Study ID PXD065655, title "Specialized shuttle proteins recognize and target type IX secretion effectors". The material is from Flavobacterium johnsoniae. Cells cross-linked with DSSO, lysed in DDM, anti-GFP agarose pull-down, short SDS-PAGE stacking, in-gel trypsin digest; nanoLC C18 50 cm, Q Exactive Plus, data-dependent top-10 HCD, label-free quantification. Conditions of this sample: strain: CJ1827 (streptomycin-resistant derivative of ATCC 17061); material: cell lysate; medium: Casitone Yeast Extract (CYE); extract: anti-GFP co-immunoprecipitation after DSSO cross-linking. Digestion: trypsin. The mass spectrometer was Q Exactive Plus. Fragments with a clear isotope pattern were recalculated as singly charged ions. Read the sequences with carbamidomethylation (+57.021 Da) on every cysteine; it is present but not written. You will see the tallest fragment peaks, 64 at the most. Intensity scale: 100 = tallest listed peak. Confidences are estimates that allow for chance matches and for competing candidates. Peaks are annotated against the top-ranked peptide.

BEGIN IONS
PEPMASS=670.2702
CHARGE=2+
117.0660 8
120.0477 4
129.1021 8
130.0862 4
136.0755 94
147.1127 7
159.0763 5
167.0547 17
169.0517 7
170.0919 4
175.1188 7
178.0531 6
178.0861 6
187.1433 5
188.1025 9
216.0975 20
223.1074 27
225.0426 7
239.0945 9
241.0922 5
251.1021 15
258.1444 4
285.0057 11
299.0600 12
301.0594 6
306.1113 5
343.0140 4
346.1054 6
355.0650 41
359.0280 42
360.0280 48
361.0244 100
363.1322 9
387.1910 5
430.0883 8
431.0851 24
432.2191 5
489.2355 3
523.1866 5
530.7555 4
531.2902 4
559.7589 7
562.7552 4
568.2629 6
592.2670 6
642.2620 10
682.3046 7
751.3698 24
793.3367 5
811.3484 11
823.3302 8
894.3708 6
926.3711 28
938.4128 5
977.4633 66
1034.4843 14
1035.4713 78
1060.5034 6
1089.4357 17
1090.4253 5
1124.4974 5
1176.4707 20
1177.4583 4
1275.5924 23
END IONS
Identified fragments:
147.1127 y1
568.2629 y4
682.3046 y5
811.3484 y6
926.3711 y7
1089.4357 y8
1176.4707 y9
251.1021 b2
129.1021 y1-18
130.0862 y1-17
258.1444 y2-18
387.1910 y3-18
793.3367 y6-18
223.1074 a2
136.0755 Y immonium
Putative peptide: YSYDENYEEK (0.99)
PTMs: none
Molecular formula: C59H78N12O24
Theoretical neutral mass: 1338.5252 Da
Protein's organism: Flavobacterium johnsoniae
Order taken from the database: Y7-E9